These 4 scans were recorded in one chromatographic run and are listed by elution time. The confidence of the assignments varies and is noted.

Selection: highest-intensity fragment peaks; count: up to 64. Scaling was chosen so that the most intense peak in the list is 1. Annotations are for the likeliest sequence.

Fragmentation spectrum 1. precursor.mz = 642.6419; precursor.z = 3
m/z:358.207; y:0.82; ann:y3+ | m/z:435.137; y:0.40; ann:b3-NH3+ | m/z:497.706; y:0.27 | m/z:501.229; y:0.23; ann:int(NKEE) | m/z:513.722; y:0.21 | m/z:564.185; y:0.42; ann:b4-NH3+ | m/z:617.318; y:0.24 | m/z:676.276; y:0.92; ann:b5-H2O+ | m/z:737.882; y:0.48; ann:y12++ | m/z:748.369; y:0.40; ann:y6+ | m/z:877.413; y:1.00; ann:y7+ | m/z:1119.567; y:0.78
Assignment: QC[Carbamidomethyl]YELLNKEENFPNK
Est. probability: 90%

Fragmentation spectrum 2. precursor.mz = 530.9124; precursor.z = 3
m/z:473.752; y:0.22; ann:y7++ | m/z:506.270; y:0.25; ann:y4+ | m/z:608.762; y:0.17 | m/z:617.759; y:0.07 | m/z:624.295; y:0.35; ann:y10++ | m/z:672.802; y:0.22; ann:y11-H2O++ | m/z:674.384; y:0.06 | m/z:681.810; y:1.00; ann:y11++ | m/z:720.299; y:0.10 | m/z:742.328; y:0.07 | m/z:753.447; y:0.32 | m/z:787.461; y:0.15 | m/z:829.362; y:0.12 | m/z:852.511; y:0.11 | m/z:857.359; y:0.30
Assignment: DLDADDFRHPFDK
Est. probability: 90%

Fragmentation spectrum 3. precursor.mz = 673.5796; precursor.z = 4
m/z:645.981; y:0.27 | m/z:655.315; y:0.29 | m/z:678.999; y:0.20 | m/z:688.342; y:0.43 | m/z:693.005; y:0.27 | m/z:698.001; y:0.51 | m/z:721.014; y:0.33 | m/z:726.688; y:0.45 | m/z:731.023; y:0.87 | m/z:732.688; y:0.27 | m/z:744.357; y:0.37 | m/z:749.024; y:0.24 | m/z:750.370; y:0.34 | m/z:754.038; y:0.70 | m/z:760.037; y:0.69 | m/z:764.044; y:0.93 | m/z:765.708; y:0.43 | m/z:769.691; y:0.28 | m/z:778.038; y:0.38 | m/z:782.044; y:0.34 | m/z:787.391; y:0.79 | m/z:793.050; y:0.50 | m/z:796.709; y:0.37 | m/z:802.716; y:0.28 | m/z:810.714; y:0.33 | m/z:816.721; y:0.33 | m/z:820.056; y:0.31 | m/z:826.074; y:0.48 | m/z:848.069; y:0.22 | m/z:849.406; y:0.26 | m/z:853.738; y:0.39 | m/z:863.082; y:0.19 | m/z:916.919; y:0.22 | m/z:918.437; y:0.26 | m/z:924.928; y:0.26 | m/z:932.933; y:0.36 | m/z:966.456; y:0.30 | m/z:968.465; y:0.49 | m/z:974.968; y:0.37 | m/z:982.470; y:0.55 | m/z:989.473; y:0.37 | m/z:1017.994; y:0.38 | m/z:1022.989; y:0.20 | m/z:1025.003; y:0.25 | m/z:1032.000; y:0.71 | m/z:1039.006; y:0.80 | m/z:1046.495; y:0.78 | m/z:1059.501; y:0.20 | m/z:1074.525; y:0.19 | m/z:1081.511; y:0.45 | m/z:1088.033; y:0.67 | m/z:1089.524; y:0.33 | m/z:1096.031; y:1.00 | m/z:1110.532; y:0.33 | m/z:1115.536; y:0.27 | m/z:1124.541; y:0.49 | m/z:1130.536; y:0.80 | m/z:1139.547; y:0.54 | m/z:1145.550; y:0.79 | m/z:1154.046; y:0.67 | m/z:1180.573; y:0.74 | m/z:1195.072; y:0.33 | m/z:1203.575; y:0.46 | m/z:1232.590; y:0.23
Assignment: no confident match

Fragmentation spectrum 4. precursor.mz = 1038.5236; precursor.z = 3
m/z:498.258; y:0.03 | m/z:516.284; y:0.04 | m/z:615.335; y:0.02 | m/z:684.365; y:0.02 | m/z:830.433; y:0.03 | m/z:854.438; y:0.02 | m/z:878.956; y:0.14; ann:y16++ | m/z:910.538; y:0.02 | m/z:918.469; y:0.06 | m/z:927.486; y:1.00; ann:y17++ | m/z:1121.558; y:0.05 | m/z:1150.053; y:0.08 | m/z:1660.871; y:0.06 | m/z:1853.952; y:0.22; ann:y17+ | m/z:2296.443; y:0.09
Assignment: ESSENGKTENLAPAGLDEQWPVVMLSLAK
Est. probability: 60%

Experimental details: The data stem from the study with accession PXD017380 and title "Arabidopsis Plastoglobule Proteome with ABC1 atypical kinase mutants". Species: Arabidopsis thaliana. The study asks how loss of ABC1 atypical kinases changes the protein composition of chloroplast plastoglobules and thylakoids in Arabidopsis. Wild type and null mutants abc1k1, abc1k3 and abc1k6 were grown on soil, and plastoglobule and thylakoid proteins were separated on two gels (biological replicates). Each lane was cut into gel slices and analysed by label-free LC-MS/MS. Conditions of this sample: strain: Col-0; time: 2.5 weeks growth; medium: soil, 16 hour photoperiod. enzyme=trypsin. Instrument: Q Exactive.